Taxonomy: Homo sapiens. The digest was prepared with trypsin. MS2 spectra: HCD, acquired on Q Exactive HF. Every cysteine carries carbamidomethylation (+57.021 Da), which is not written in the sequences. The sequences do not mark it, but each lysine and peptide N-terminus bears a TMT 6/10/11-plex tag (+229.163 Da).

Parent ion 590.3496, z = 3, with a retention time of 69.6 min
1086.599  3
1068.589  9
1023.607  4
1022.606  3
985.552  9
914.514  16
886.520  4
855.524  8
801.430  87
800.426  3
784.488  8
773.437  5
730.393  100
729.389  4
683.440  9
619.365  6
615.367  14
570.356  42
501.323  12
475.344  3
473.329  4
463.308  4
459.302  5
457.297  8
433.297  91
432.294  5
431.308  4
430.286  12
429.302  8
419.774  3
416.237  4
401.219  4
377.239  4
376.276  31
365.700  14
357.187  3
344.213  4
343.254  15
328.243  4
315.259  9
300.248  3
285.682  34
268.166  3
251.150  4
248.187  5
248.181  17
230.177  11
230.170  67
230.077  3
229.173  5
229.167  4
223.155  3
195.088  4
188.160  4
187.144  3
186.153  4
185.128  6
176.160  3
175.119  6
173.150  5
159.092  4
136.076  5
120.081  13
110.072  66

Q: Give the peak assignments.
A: y(1) at 376.276, y(2) at 433.297, y(3) at 570.356, y(3)^2+ at 285.682, y(4) at 683.440, y(5) at 784.488, y(6) at 855.524, b(1) at 343.254, b(2) at 430.286, b(3) at 501.323, b(4) at 615.367, b(5) at 730.393, b(6) at 801.430, b(7) at 914.514, b(8) at 985.552, b(9) at 1086.599, b(9)-18 at 1068.589, a(1) at 315.259, a(3) at 473.329, a(6) at 773.437, a(7) at 886.520, int(AI) at 185.128, int(HG) at 195.088, int(LH-28) at 223.155, int(ND) at 230.077, int(LH) at 251.150, immonium H at 110.072, cleaved tag at 230.170

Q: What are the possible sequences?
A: ISANDAIATLHGK (0.99)

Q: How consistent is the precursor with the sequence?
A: Using the theoretical m/z of 590.3489, one obtains an error of +1.2 ppm.

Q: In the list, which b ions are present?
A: b1, b2, b3, b4, b5, b6, b7, b8 and b9.

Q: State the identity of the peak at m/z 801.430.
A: m/z 801.430 is assigned as b(6), that is, the first 6 residues (ISANDA), charge 1+.